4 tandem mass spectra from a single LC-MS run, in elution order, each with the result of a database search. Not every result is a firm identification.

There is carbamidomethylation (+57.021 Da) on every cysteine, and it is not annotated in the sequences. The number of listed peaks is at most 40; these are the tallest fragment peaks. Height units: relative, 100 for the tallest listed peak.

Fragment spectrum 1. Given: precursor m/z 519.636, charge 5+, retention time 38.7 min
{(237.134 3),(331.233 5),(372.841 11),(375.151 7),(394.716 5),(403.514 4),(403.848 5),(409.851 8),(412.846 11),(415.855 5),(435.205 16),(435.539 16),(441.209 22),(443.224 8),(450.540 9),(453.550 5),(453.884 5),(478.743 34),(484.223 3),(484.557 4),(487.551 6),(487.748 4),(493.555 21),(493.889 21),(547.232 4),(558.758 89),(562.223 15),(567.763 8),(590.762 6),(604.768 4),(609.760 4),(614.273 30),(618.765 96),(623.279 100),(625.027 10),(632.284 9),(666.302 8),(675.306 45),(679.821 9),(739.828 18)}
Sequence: VHKECCHGDLLECAD[Dehydrated]DRADLAK
How sure: 30%
Marked peaks: 237.134 b2; 331.233 y3; 372.841 y10³⁺; 375.151 b9³⁺; 394.716 y7²⁺; 412.846 b10³⁺; 415.855 y11³⁺; 443.224 y8²⁺; 450.540 b11³⁺; 453.550 y12³⁺; 453.884 y12³⁺+i; 478.743 y9²⁺; 493.555 b12³⁺; 493.889 b12³⁺+i; 558.758 y10²⁺; 562.223 b9²⁺; 609.760 b10-H2O²⁺; 614.273 y11-H2O²⁺; 618.765 b10²⁺; 623.279 y11²⁺; 666.302 b11-H2O²⁺; 675.306 b11²⁺; 679.821 y12²⁺; 739.828 b12²⁺

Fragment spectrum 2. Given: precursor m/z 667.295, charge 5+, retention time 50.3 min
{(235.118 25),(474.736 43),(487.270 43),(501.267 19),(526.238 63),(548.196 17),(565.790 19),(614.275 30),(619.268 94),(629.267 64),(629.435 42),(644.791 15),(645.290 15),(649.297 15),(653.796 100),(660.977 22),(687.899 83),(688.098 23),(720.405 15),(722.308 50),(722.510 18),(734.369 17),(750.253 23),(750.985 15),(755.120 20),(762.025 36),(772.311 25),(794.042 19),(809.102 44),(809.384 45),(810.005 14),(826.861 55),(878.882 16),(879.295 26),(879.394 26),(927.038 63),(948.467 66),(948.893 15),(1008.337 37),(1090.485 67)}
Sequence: no peptide assigned

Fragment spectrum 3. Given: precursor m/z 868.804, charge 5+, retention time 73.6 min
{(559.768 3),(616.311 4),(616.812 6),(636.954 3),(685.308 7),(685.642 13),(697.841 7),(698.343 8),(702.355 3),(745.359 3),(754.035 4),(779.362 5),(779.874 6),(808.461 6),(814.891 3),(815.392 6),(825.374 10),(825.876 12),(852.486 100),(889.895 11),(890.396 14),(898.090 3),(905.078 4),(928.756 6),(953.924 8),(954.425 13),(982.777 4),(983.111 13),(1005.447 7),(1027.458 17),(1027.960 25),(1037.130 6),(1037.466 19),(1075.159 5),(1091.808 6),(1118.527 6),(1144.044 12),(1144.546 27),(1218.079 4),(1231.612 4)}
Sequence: HPYFYAPELLYYANKYN[Ammonia-loss]GVFQECCQAEDKGACLLPK
How sure: 20%
Not ruled out: HPYFYAPELLYYAN[Ammonia-loss]KYNGVFQECCQAEDKGACLLPK (prob. 20%)
Positional isomers that this scan does not fully resolve.
Marked peaks under the best match: 559.768 b9²⁺; 616.311 b10²⁺; 616.812 b10²⁺+i; 685.308 y17³⁺; 685.642 y17³⁺+i; 697.841 b11²⁺; 698.343 b11²⁺+i; 745.359 y13²⁺; 814.891 b13²⁺; 815.392 b13²⁺+i; 825.374 y14²⁺; 825.876 y14²⁺+i; 889.895 y15²⁺; 890.396 y15²⁺+i; 953.924 y16²⁺; 954.425 y16²⁺+i; 982.777 y25³⁺; 1005.447 b8; 1027.458 y17²⁺; 1027.960 y17²⁺+i; 1037.130 y26³⁺; 1037.466 y26³⁺+i; 1118.527 b9; 1144.044 b19²⁺; 1144.546 b19²⁺+i; 1231.612 b10

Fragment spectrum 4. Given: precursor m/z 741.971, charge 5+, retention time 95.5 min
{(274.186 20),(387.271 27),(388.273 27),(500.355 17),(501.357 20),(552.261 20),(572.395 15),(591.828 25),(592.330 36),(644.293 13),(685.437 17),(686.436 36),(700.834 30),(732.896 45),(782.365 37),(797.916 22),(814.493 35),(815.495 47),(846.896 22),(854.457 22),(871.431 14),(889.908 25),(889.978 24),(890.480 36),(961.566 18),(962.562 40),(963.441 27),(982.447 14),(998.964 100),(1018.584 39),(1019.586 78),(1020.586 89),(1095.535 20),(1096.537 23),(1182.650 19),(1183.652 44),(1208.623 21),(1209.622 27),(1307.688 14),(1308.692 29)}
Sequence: none found

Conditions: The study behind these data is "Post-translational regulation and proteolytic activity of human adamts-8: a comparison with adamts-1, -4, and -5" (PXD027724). The sample was prepared from Homo sapiens. The study characterises the regulation and substrates of the secreted protease ADAMTS8 and compares it with ADAMTS1, 4 and 5. Recombinant osteopontin was digested in vitro with purified ADAMTS8 for 2 h or 24 h, and the cleavage products were analysed by LC-MS/MS to map cleavage sites using semi-tryptic peptides. Conditions of this sample: material: recombinant osteopontin in vitro digest; treatment: ADAMTS8 digestion. Proteolytic enzyme: trypsin. Fragment spectra were generated by CID and measured on Orbitrap Fusion Lumos.